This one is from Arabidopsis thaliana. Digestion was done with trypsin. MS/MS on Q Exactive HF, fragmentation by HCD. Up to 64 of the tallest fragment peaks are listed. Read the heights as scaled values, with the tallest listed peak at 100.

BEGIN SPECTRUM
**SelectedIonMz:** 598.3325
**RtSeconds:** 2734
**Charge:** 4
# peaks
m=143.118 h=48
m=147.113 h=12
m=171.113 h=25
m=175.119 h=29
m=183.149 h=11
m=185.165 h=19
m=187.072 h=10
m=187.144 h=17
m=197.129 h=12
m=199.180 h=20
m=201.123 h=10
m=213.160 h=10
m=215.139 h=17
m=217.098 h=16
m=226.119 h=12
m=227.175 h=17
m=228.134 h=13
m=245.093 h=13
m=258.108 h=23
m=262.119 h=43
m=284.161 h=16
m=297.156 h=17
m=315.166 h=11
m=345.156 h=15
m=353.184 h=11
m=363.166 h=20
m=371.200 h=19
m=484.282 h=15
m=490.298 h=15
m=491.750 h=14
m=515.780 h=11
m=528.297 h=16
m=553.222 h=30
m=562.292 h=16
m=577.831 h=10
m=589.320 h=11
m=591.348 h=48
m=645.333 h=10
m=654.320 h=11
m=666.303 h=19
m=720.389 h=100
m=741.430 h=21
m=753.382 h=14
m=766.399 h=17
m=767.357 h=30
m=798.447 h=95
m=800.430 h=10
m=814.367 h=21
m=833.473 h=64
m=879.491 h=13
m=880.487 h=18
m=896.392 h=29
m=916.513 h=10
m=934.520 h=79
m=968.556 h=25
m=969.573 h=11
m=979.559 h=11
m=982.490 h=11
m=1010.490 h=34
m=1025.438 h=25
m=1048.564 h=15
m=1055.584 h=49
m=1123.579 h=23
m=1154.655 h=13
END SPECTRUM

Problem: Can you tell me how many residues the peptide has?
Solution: 24 amino acid residues.

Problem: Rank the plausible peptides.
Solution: AGEVADRDPVLLVSGIGGSILHSK
How sure: near certain, 99%

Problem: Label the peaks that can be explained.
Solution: y1 (147.11); internal GIG (228.13); b3 (258.11); internal SGIG (315.17); y3 (371.20); y4 (484.28); y11^2 (528.30); b11^2 (562.29); y12^2 (577.83); y7 (741.43); y8 (798.45); b8 (814.37); y10 (968.56); a10 (982.49); b10 (1010.49); y11 (1055.58); b11 (1123.58); y12 (1154.66)

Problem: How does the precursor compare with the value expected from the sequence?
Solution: Theoretical m/z = 598.3314, thus error = +1.8 ppm.